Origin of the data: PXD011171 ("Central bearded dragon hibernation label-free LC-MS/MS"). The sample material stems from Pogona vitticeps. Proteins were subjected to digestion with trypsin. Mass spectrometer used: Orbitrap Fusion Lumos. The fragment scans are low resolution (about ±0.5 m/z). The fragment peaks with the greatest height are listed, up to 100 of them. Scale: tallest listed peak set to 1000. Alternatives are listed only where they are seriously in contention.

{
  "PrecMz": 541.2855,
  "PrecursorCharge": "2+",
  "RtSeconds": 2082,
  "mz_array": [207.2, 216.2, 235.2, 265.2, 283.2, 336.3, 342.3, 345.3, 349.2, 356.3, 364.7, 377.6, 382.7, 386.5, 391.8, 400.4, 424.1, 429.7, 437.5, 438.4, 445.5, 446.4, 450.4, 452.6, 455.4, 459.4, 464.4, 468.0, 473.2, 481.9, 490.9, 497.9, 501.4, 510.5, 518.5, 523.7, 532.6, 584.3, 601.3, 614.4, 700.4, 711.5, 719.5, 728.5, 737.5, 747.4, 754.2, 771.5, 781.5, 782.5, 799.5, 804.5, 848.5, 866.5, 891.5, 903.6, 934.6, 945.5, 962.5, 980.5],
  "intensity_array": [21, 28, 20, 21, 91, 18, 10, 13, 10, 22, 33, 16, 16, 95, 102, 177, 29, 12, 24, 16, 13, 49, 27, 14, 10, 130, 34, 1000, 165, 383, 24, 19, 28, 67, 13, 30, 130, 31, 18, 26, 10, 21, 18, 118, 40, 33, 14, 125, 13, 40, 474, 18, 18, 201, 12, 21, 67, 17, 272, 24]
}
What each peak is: {"b2": 216.2, "y2-H2O": 265.2, "y2": 283.2, "b7++": 400.4, "b8++": 481.9, "b4": 501.4, "precursor-H2O++": 532.6, "b5": 614.4, "b6-NH3": 711.5, "b6": 728.5, "y6": 737.5, "a7": 771.5, "b7-NH3": 782.5, "b7": 799.5, "y7": 866.5, "a8": 934.6, "b8": 962.5}
Ranked matches: {"SKERLNAYT": 0.99}
Calculated monoisotopic mass: 1080.5564 Da
Mass error: +0.1 ppm
Protein match: Neuronal membrane glycoprotein M6-a (GPM6A, A0A6J0ULF5)
Order taken from the database: S1-K2